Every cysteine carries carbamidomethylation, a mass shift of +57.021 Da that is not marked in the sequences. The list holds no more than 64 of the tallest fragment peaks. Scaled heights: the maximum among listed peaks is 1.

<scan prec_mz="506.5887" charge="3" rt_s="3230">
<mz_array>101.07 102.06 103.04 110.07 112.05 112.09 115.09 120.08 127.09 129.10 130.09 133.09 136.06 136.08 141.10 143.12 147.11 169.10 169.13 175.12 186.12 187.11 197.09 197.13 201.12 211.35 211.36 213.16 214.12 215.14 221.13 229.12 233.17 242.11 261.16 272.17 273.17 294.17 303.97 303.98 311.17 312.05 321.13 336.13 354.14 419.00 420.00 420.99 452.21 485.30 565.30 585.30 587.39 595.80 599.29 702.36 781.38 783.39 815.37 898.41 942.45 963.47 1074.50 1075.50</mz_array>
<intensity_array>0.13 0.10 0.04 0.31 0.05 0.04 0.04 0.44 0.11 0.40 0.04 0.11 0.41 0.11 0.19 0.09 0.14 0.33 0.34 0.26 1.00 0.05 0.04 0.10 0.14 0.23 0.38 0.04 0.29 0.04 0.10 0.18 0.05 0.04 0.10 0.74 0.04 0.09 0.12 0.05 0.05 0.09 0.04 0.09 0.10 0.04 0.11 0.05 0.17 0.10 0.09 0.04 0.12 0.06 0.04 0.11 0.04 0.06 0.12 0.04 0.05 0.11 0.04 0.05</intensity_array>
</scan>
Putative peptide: NVNVQNFHISW(+31.99)K (prob. 0.75)
Precursor neutral mass: 1516.744 Da
What each peak is: imm. Q = 101.07; imm. H = 110.07; imm. F = 120.08; y1-H2O = 129.10; y1-NH3 = 130.09; y1 = 147.11; a2 = 186.12; b2-NH3 = 197.09; b2 = 214.12; y3 = 452.21; y4 = 565.30; y9^2 = 595.80; y5 = 702.36; y7 = 963.47; y8-NH3 = 1074.50; y8-NH3 isotope = 1075.50

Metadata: The sample derives from Mus musculus. Sample details: material: brain hemisphere dissociated cells; genotype: wild type (R6/2 littermate); treatment: not cross-linked; extract: oligo(dT) pull-down of RNA-bound peptides; method: Q Exactive HF, C18 nanoLC, DDA. Protease used: trypsin. Acquired with HCD fragmentation.